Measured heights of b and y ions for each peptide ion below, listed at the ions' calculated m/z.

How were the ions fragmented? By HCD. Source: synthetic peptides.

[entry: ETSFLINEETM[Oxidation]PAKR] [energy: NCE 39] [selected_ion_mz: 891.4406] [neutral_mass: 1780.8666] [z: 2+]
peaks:
175.1190/1000 y1 | 231.0975/246 b2 | 303.2139/115 y2
374.2510/66 y3 | 465.1980/98 b4 | 471.3038/787 y4
578.2820/66 b5 | 618.3392/82 y5 | 719.3868/115 y6
848.4294/98 y7 | 977.4720/98 y8 | 1091.5150/213 y9
1204.5990/98 y10 | 1317.6831/33 y11

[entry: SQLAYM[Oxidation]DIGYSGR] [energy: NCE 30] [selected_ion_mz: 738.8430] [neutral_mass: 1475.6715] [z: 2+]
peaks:
175.1190/30 y1 | 216.0979/1000 b2 | 232.1404/50 y2
319.1725/130 y3 | 329.1819/450 b3 | 400.2191/140 b4
457.7055/20 y8^2 | 482.2358/70 y4 | 539.2573/440 y5
563.2824/30 b5 | 631.2977/60 y11^2 | 652.3413/220 y6
767.3682/280 y7 | 825.3447/20 b7 | 914.4036/300 y8
995.4503/20 b9 | 1077.4669/520 y9 | 1148.5040/510 y10
1261.5881/260 y11

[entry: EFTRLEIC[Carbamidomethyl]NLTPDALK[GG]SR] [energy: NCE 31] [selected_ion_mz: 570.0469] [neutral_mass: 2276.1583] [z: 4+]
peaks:
175.1190/30 y1 | 262.1510/150 y2 | 309.1901/40 y4^2
344.7086/20 y5^2 | 388.7005/20 b6^2 | 402.2221/20 y6^2
450.7485/590 y7^2 | 501.2724/160 y8^2 | 504.2889/300 y3
525.2579/30 b8^2 | 534.2671/20 b4 | 582.2793/60 b9^2
617.3729/150 y4 | 638.8214/40 b10^2 | 647.3511/30 b5
688.4100/220 y5 | 776.3937/120 b6 | 803.4370/200 y6
872.4565/130 y14^2 | 887.4456/30 b15^2 | 889.4778/90 b7
900.4897/1000 y7 | 1001.5374/140 y8 | 1049.5084/40 b8
1163.5514/90 b9

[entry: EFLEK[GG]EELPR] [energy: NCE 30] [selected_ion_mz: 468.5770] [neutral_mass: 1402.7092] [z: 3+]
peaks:
136.5895/40 y2^2 | 175.1190/230 y1 | 272.1717/1000 y2
277.1183/100 b2 | 322.1741/30 y5^2 | 385.2558/690 y3
390.2024/60 b3 | 443.2431/380 y6^2 | 507.7644/80 y7^2
514.2984/890 y4 | 564.3064/180 y8^2 | 615.3060/40 b9^2
643.3409/700 y5 | 885.4789/120 y6 | 1014.5214/40 y7